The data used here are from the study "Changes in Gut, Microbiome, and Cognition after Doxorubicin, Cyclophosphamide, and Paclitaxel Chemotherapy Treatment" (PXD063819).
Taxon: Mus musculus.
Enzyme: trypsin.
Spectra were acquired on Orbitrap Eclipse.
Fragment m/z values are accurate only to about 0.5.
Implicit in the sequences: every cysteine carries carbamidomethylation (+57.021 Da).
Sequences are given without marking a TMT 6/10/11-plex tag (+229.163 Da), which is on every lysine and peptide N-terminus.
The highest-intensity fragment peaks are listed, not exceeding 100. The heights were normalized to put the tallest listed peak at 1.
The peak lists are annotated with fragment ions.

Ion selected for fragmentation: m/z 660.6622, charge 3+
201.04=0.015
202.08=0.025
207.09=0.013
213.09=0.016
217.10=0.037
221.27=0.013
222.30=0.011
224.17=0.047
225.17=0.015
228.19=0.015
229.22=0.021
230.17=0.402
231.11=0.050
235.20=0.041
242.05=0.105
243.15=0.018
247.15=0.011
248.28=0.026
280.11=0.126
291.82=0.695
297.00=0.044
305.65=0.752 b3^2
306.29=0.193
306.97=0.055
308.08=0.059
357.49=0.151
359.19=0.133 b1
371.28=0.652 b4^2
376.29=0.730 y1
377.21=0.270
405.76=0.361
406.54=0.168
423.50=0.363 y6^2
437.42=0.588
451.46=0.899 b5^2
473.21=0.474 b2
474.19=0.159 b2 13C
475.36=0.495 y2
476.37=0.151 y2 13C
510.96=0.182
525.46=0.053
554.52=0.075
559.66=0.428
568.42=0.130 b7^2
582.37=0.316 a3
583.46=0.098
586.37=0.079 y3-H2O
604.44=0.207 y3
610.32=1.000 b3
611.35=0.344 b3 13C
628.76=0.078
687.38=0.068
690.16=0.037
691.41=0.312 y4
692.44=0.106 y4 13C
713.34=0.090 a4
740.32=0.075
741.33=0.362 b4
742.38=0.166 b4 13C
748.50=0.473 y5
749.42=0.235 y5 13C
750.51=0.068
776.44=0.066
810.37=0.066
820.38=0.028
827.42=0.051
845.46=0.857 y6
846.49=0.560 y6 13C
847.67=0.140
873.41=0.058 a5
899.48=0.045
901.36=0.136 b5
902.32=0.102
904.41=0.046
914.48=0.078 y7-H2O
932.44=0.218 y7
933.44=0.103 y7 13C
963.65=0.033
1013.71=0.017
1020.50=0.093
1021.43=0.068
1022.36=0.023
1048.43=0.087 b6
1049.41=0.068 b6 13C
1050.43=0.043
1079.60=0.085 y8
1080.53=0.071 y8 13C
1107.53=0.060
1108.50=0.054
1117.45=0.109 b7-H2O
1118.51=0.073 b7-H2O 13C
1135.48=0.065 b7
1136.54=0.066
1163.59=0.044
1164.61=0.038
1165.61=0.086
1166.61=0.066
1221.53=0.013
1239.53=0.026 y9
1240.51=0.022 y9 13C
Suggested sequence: ENHMCFSPGSEVK (confidence 0.99)
Formula: C79[13C]8H136N20[15N]2O26S2
Precursor mass error: +0.1 ppm
Intensity explained: 65%
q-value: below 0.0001
Source protein: Galectin-2 (Lgals2, Q9CQW5)
Position in protein: 71-83